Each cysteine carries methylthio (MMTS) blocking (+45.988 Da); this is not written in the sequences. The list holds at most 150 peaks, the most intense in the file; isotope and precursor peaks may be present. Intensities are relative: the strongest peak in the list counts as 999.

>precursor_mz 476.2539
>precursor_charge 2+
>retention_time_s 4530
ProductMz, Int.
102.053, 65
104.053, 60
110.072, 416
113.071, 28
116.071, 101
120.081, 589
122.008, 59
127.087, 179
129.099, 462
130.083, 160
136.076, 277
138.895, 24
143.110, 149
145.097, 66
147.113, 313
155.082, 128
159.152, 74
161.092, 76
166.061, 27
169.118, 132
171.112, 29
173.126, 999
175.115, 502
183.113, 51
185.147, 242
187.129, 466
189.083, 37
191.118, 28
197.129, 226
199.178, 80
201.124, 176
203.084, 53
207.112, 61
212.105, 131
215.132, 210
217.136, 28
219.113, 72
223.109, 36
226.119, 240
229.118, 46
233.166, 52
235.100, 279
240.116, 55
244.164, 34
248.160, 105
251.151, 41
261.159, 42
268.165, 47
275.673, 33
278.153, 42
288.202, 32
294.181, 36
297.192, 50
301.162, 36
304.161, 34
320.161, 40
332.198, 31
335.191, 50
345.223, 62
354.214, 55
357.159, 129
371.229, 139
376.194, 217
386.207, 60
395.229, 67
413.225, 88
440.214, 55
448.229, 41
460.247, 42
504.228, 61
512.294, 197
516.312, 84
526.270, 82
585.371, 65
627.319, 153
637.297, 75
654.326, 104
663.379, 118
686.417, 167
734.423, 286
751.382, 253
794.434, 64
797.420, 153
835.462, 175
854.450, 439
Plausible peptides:
1. SLPQMFTK | 99%
Mods: none; Calculated monoisotopic mass: 950.4895 Da; Backbone bonds with an ion: 6 of 7; Species: Gallus gallus
Assignments: 147.113: y1; 248.160: y2; 395.229: y3; 526.270: y4; 654.326: y5; 751.382: y6; 376.194: y6++; 201.124: b2; 637.297: y5-NH3; 183.113: b2-H2O; 173.126: a2; 357.159: int. PQM; 504.228: int. PQMF; 104.053: immonium M; 120.081: immonium F

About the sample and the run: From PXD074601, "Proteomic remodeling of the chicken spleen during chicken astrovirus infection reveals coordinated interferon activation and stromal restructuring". Species of origin: Gallus gallus. The sample: strain: specific-pathogen-free White Leghorn; material: spleen; time: 4 days post-infection. Protein cleavage by trypsin. Measurements were performed with Q Exactive as the instrument.